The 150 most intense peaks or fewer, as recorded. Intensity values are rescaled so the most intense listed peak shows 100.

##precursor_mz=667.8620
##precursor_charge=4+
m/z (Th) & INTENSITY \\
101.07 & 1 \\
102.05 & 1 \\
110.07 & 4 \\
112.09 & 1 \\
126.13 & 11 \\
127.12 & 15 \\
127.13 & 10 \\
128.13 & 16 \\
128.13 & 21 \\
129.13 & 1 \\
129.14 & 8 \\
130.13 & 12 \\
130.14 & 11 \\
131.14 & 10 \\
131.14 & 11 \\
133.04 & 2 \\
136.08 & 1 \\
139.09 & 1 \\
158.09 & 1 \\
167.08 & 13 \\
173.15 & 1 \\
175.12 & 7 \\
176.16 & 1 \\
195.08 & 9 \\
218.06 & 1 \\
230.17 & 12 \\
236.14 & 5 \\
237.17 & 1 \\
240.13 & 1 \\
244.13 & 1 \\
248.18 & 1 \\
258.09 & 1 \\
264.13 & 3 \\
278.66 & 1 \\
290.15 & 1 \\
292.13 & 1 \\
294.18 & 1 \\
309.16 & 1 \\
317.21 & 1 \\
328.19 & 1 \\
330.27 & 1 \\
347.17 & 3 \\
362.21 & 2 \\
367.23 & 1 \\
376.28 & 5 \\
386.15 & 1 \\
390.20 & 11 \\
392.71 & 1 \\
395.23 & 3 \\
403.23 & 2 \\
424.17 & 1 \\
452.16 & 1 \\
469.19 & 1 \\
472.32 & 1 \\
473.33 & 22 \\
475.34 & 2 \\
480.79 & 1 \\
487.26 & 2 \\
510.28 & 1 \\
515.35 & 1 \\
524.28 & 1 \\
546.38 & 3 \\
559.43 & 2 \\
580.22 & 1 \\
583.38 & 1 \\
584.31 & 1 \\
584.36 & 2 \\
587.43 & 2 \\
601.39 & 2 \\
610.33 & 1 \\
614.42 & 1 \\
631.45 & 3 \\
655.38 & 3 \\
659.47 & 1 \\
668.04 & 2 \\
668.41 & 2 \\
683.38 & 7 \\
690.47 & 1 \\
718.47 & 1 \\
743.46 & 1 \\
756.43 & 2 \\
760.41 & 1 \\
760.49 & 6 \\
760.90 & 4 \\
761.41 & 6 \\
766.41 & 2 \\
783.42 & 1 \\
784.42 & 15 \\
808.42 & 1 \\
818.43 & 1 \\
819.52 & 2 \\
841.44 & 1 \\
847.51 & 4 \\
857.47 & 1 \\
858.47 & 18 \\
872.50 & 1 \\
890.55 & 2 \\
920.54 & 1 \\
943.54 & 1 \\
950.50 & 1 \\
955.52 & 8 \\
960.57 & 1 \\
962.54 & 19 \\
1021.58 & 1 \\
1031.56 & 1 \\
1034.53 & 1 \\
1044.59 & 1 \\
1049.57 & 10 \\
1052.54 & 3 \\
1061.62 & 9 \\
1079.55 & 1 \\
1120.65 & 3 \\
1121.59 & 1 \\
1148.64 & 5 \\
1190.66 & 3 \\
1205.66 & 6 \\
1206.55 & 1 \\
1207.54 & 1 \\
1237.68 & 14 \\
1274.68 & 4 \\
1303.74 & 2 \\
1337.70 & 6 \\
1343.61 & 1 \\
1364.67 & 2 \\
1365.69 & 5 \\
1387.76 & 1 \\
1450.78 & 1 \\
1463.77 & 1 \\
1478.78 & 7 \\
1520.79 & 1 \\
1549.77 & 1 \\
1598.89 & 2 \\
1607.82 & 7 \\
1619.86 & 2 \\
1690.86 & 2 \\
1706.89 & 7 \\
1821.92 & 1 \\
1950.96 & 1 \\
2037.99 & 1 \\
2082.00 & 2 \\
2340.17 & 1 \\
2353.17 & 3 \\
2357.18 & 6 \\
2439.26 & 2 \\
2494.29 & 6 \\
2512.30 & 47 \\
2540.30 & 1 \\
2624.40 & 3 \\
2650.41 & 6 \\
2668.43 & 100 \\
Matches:
1) (+229.16)-K(+229.16)MEDSVGC(+57.02)LETAEEVK(+229.16)R 99%
Formula: C104[13C]12H197N26[15N]3O37S2
Monoisotopic mass: 2667.4180 Da
Error: +0.3 ppm
Protein match: Myosin-9 (MYH9, P35579)
Location: 1372-1388
Observed mass: 2667.419 Da
Order not shown by the fragments: A12-E13, V15-K16
Annotated peaks: 102.05 immonium E; 112.09 immonium R-NH3; 126.13 tag reporter; 127.12 tag reporter; 127.13 tag reporter; 128.13 tag reporter; 128.13 tag reporter; 129.13 tag reporter; 129.14 tag reporter; 130.13 tag reporter; 130.14 tag reporter; 131.14 tag reporter; 131.14 tag reporter; 133.04 immonium C(cam); 158.09 y1-NH3; 175.12 y1; 230.17 cleaved tag; 244.13 internal-SVG; 480.79 y6(2+); 515.35 y2-NH3; 559.43 a1; 587.43 b1; 614.42 y3-NH3; 631.45 y3; 690.47 a2; 718.47 b2; 743.46 y4-NH3; 760.49 y4; 760.90 y11(2+); 819.52 a3; 847.51 b3; 872.50 y5-NH3; 943.54 y6-NH3; 960.57 y6; 962.54 b4; 1021.58 a5; 1031.56 b5-H2O; 1044.59 y7-NH3; 1049.57 b5; 1061.62 y7; 1120.65 a6; 1148.64 b6; 1190.66 y8; 1205.66 b7; 1303.74 y9; 1337.70 a8; 1365.69 b8; 1450.78 a9; 1463.77 y10; 1478.78 b9; 1520.79 y11; 1607.82 b10; 1619.86 y12; 1690.86 b11-H2O; 1706.89 y13; 1821.92 y14; 1950.96 y15; 2037.99 b14; 2082.00 y16; 2668.43 precursor

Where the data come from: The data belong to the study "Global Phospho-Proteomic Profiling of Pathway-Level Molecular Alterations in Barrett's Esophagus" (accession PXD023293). The biological source of the sample is Homo sapiens. Experimental condition: material: esophageal biopsy; multiplexed: Barrett's esophagus, paired adjacent normal and non-Barrett's control biopsies. Protein cleavage by trypsin. Data acquired on Q Exactive HF-X. Where isotope peaks gave a fragment's charge, it was converted to its singly charged m/z.